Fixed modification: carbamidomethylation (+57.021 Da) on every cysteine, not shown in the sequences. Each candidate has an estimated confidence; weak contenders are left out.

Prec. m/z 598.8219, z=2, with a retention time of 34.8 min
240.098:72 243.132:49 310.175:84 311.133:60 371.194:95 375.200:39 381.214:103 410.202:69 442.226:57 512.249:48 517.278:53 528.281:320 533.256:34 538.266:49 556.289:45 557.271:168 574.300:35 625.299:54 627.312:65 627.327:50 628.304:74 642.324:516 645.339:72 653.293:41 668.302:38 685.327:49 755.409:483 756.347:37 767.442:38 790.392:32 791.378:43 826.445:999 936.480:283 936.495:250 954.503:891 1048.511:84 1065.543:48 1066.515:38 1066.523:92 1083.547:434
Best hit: IEQALNFAYK [50%]; alternatively LEQALNFAYK [50%]
Measured neutral mass: 1195.629 Da
Identified fragments, assuming the first: 310.175 -> y_2; 381.214 -> y_3; 528.281 -> y_4; 642.324 -> y_5; 755.409 -> y_6; 826.445 -> y_7; 954.503 -> y_8; 1083.547 -> y_9; 243.132 -> b_2; 371.194 -> b_3; 442.226 -> b_4; 625.299 -> y_5-NH3; 1065.543 -> y_9-H2O; 1066.523 -> y_9-NH3; 375.200 -> internal-LNF

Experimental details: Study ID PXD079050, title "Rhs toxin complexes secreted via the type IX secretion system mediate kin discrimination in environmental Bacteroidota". The specimen is from Chryseobacterium nematophagum. The sample: material: culture supernatant (secreted proteins); genotype: wild type; time: overnight culture; extract: TCA precipitation. Peptides were generated by digestion with trypsin. Acquisition was done on timsTOF HT.